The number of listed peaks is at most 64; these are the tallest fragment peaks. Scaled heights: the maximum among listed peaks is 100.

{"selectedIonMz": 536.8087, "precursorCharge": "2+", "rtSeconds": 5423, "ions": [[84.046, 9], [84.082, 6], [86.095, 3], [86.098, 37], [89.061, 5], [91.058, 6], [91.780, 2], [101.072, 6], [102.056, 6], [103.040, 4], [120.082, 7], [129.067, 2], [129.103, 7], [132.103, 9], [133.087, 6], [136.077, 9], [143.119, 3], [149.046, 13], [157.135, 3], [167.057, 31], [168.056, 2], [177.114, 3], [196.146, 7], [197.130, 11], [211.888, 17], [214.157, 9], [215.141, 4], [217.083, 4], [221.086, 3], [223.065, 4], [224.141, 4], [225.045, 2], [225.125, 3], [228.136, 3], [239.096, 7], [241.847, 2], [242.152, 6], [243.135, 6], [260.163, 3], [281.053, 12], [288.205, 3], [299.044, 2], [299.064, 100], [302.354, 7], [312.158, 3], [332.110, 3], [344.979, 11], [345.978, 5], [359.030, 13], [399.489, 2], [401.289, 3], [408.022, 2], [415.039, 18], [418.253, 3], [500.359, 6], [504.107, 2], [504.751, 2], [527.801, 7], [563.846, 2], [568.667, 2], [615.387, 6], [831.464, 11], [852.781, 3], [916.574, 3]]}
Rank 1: QISEDVIRL
Confidence: medium
Runners-up: QLSEDVIRL (very low)
The sequence fits with Ile and with Leu.
Peak identities (first sequence):
84.046	Imm-E-H2O
86.098	Imm-L/I
101.072	a1
102.056	Imm-E
132.103	y1
214.157	a2
224.141	b2-H2O
225.125	b2-NH3
242.152	b2
288.205	y2
312.158	b3-NH3
332.110	int SED
401.289	y3
500.359	y4
527.801	precursor-H2O^2
615.387	y5
831.464	y7

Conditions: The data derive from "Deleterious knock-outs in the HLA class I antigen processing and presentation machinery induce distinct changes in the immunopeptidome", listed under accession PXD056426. Sample from Homo sapiens. Sample details: strain: HAP1; material: cultured cells; extract: HLA class I immunopeptides (W6/32 immunoprecipitation). A protease was not used on the sample before the peptides were measured. Note that the data were acquired on Q Exactive HF with HCD fragmentation.